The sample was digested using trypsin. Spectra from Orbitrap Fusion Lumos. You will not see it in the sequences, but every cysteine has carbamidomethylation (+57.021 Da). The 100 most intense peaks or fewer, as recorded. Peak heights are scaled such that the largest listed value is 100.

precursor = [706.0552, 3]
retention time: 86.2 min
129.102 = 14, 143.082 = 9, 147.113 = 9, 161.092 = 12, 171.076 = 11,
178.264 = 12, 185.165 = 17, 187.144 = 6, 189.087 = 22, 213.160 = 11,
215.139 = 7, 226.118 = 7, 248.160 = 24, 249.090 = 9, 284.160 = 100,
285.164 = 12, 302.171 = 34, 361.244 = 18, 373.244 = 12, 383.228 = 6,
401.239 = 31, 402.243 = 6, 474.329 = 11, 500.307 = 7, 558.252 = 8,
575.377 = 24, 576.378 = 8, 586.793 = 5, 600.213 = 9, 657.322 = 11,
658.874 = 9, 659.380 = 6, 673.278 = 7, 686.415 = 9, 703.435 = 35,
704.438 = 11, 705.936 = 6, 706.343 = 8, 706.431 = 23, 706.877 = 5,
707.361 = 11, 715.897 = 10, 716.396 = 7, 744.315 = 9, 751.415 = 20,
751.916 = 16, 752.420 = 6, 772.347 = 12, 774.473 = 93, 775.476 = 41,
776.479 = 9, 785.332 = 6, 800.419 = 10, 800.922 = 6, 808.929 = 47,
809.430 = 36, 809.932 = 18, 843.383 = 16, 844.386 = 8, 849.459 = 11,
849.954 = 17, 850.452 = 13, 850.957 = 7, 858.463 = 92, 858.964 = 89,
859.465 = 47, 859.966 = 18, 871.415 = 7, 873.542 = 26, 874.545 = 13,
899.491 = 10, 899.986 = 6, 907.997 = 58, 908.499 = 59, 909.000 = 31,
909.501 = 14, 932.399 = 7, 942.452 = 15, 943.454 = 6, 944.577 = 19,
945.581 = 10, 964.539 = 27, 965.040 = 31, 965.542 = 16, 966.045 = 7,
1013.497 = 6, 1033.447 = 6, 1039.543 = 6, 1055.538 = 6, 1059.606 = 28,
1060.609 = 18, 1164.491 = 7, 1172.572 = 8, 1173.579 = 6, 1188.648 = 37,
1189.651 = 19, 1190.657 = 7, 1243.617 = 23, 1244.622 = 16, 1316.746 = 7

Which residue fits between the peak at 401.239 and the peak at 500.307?
The difference is 99.068, which corresponds to valine (V), residue mass 99.068.

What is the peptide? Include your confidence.
STLVVDANKEDAVAQTLLTK
Reliability: firm

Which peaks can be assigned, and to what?
129.102 y1-H2O, 147.113 y1, 161.092 a2, 171.076 b2-H2O, 185.165 int. LV-CO, 187.144 int. TL-CO, 189.087 b2, 213.160 int. LV, 215.139 int. TL, 248.160 y2, 284.160 b3-H2O, 285.164 b3-H2O isotope, 302.171 b3, 361.244 y3, 373.244 a4, 383.228 b4-H2O, 401.239 b4, 402.243 b4 isotope, 474.329 y4, 500.307 b5, 575.377 y5, 576.378 y5 isotope, 586.793 b11 2+, 658.874 y12 2+, 659.380 y12 2+ isotope, 686.415 y6-NH3, 703.435 y6, 704.438 y6 isotope, 715.897 y13 2+, 716.396 y13 2+ isotope, 751.415 y14 2+, 751.916 y14 2+ isotope, 752.420 y14 2+ 2nd isotope, 774.473 y7, 775.476 y7 isotope, 776.479 y7 2nd isotope, 800.419 b8, 808.929 y15 2+, 809.430 y15 2+ isotope, 809.932 y15 2+ 2nd isotope, 849.459 y16-H2O 2+, 849.954 y16-NH3 2+, 850.452 y16-NH3 2+ isotope, 850.957 y16-NH3 2+ 2nd isotope, 858.463 y16 2+, 858.964 y16 2+ isotope, 859.465 y16 2+ 2nd isotope, 859.966 y16 2+ 3rd isotope, 873.542 y8, 874.545 y8 isotope, 899.491 y17-NH3 2+, 899.986 y17-NH3 2+ isotope, 907.997 y17 2+, 908.499 y17 2+ isotope, 909.000 y17 2+ 2nd isotope, 909.501 y17 2+ 3rd isotope, 944.577 y9, 945.581 y9 isotope, 964.539 y18 2+, 965.040 y18 2+ isotope, 965.542 y18 2+ 2nd isotope, 966.045 y18 2+ 3rd isotope, 1039.543 b10-H2O, 1059.606 y10, 1060.609 y10 isotope, 1172.572 b11, 1173.579 b11 isotope, 1188.648 y11, 1189.651 y11 isotope, 1190.657 y11 2nd isotope, 1243.617 b12, 1244.622 b12 isotope, 1316.746 y12

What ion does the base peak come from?
The ion b3-H2O gives the peak at m/z 284.160; it corresponds to the first 3 residues (STL), charge 1+ after loss of water.